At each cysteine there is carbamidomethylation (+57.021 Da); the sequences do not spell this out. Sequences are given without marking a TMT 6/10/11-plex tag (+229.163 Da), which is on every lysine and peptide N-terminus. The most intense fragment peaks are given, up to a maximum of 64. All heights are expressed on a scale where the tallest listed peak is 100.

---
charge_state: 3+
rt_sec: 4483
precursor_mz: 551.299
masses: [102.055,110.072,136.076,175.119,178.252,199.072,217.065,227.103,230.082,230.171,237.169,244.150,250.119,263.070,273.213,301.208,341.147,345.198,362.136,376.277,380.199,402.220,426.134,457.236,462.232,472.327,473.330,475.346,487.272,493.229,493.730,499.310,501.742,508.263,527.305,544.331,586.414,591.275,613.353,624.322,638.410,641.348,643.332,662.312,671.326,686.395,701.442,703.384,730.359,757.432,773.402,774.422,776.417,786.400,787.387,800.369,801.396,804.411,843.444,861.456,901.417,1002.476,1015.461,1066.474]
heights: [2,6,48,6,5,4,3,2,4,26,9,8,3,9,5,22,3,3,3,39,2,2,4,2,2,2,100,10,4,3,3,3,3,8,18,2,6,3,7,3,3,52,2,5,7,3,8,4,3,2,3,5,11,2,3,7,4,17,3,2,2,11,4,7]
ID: APENYM[+15.9949]DLPK
Confidence in the match: confident
Calculated mass: 1650.8693 Da | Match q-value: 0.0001 | Species: Desulfitobacterium hafniense | Order taken from the database: P2-E3
Labelled peaks: 102.055: imm. E | 136.076: imm. Y | 227.103: internal PE | 230.171: tag ion | 237.169: y2²⁺ | 263.070: internal M[+15.9949]D | 273.213: a1 | 301.208: b1 | 341.147: internal PEN | 376.277: y1 | 426.134: internal YM[+15.9949]D | 473.330: y2 | 499.310: a3 | 527.305: b3 | 586.414: y3 | 613.353: a4 | 624.322: b4-NH3 | 641.348: b4 | 701.442: y4 | 776.417: a5 | 786.400: b5-H2O | 787.387: b5-NH3 | 804.411: b5 | 1002.476: b7-CH4SO | 1066.474: b7
Probable second peptide in the scan: DYYETNYVK, 3+, precursor 551.63. Ions: 475.346: y2 | 508.263: b2 | 638.410: y3 | 671.326: b3 | 800.369: b4 | 901.417: b5 | 1015.461: b6

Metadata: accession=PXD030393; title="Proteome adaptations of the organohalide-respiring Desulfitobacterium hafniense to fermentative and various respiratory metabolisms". Sample species: Desulfitobacterium hafniense DCB-2. Recorded for this sample: strain: DCB-2; material: cells; extract: OFF-Gel peptide fraction; fraction: 01. Digestion enzyme: trypsin. These are HCD spectra acquired on Orbitrap Fusion Lumos.